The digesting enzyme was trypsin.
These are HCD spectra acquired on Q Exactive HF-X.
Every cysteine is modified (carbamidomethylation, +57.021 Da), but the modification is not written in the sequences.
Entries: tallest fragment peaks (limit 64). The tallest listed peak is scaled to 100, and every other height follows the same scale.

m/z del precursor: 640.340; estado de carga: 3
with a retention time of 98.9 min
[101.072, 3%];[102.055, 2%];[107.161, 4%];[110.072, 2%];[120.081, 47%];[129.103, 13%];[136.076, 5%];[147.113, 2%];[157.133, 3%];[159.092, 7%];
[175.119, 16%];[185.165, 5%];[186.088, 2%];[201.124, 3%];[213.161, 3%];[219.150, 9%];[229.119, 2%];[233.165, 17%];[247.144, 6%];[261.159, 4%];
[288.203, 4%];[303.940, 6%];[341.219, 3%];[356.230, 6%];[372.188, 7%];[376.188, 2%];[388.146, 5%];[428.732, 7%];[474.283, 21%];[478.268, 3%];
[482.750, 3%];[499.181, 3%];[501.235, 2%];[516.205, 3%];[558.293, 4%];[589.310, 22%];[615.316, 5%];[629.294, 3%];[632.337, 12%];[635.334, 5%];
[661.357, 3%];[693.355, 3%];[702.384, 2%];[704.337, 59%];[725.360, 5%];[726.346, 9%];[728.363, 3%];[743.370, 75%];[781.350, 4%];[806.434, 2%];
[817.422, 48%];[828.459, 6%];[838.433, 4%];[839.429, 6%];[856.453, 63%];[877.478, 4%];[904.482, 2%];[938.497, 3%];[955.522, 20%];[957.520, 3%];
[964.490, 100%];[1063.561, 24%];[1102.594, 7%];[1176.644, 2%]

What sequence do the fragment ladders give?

The precursor is at m/z 640.340, its charge is 3+, and its neutral mass is 1917.998 Da.

Start at 19.018 (water plus a proton) and follow the y series from the C-terminus:
y1 175.119: +156.101 = R
y2 288.203: +113.084 = L/I
y3 474.283: +186.080 = W
y4 589.310: +115.027 = D
y5 704.337: +115.027 = D
y6 817.422: +113.085 = L/I
y7 964.490: +147.068 = F
y8 1063.561: +99.071 = V
y9 1176.644: +113.083 = L/I
From the last y ion to the intact peptide (MH+): 742.36 = a gap (residues unknown)

b ladder from the N-terminus, baseline proton = 1.007:
b? 356.230: +355.223 = a gap (residues unknown)
b? 558.293: +202.063 = possibly A + M, or D + S
b? 615.316: +57.023 = G
b? 743.370: +128.054 = Q
b? 856.453: +113.083 = L/I
b? 955.522: +99.069 = V
b? 1102.594: +147.072 = F

So far the sequence reads (355.223 Da)(202.063 Da)GQLVFLDDWLR, with masses in place of the unread parts. Read L as L or I.

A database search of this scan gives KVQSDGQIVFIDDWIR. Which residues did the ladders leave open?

- KVQ: calculated 355.222, observed 355.223
- SD: calculated 202.059, observed 202.063
The whole peptide comes to 1917.995 Da, against 1917.998 measured.

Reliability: firm, 99%
Peaks accounted for: 175.119 y1; 288.203 y2; 474.283 y3; 589.310 y4; 704.337 y5; 817.422 y6; 964.490 y7; 482.750 y7²⁺; 1063.561 y8; 1176.644 y9; 356.230 b3; 558.293 b5; 615.316 b6; 743.370 b7; 372.188 b7²⁺; 856.453 b8; 428.732 b8²⁺; 955.522 b9; 478.268 b9²⁺; 1102.594 b10; 725.360 b7-H2O; 726.346 b7-NH3; 839.429 b8-NH3; 938.497 b9-NH3; 828.459 a8; 185.165 IV-CO internal; 186.088 GQ internal; 201.124 ID-CO internal; 213.161 IV internal; 219.150 VF-CO internal; 229.119 ID internal; 233.165 FI-CO internal; 247.144 VF internal; 261.159 FI internal; 341.219 QIV internal; 376.188 FID internal; 388.146 QSDG internal; 101.072 Imm-Q; 120.081 Imm-F; 159.092 Imm-W